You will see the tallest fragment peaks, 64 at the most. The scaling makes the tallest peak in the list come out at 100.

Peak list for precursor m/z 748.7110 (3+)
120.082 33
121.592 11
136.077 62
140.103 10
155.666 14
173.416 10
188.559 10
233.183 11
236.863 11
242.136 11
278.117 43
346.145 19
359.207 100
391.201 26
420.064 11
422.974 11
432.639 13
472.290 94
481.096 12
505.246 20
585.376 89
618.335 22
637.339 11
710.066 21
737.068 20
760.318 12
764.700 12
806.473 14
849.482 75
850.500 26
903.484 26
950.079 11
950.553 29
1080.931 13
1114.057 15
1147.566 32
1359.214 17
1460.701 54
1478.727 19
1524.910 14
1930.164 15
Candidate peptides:
  YNINLN[Deamidated]GIEDFTTYLLPSR | strong
Modifications: deamidation on N6
Calculated mass: 2243.1110 Da
Precursor mass error: +0.1 ppm
Protein: Rps22-like protein (D9YM20)
Order not fixed by the main ion series: Y1-N2, N6-F11, T13-Y14, P17-R19
Marked peaks:
120.082 33 immonium F
121.592 11 unknown
136.077 62 immonium Y
140.103 10 unknown
155.666 14 unknown
173.416 10 unknown
188.559 10 unknown
233.183 11 unknown
236.863 11 unknown
242.136 11 unknown
278.117 43 b2
346.145 19 unknown
359.207 100 y3
391.201 26 b3
420.064 11 unknown
422.974 11 unknown
432.639 13 unknown
472.290 94 y4
481.096 12 unknown
505.246 20 b4
585.376 89 y5
618.335 22 b5
637.339 11 unknown
710.066 21 unknown
737.068 20 unknown
760.318 12 unknown
764.700 12 unknown
806.473 14 unknown
849.482 75 y7
850.500 26 unknown
903.484 26 unknown
950.079 11 unknown
950.553 29 y8
1080.931 13 unknown
1114.057 15 unknown
1147.566 32 unknown
1359.214 17 unknown
1460.701 54 unknown
1478.727 19 unknown
1524.910 14 unknown
1930.164 15 unknown

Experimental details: This sample is of Diplonema papillatum origin. Experimental condition: strain: ATCC 50162; material: cells; medium: ocean salt medium with 1% horse serum and 0.04% yeast extract; time: late exponential phase. Digestion enzyme: trypsin. Spectra were acquired on LTQ Orbitrap Elite. These are deconvoluted peaks, so an ion of higher charge, the precursor included, can appear at its 1+ m/z.